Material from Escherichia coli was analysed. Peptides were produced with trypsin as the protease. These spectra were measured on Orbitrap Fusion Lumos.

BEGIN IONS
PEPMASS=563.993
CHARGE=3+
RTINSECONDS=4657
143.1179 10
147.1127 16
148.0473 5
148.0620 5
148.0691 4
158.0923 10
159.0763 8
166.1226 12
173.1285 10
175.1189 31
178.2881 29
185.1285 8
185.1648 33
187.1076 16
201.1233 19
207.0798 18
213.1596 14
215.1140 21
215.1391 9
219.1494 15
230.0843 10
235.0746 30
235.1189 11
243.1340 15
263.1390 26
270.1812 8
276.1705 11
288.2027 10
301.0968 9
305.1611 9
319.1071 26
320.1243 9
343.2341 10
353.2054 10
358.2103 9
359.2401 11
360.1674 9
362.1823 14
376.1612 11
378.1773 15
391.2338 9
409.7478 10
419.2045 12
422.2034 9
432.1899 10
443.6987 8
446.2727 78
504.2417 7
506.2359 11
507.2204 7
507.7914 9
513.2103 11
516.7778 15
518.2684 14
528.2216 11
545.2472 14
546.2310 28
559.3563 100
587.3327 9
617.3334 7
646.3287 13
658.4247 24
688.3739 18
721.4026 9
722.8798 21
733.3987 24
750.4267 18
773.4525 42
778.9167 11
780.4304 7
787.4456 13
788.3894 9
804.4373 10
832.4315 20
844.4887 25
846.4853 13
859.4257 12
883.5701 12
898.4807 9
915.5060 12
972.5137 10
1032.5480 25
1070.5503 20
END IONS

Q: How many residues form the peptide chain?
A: 16 residues.

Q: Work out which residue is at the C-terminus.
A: Residue: arginine (R).

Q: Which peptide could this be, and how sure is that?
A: ISPHQLGLADVLSALR [99%]

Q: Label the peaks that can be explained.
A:
559.36	y5
446.27	y4
773.45	y7
175.12	y1
844.49	y8
1032.55	b10
658.42	y6
733.40	b7
201.12	b2
516.78	b10 2+
846.49	b8
359.24	y3
158.09	y1-NH3
173.13	a2
288.20	y2
270.18	a3
780.43	y15-NH3 2+

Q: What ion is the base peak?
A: The peak at m/z 559.3563 is y5: the last 5 residues (LSALR), charge 1+.

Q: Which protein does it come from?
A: Hydrogenase 2 maturation protease (hybD, P37182), residues 90 to 105.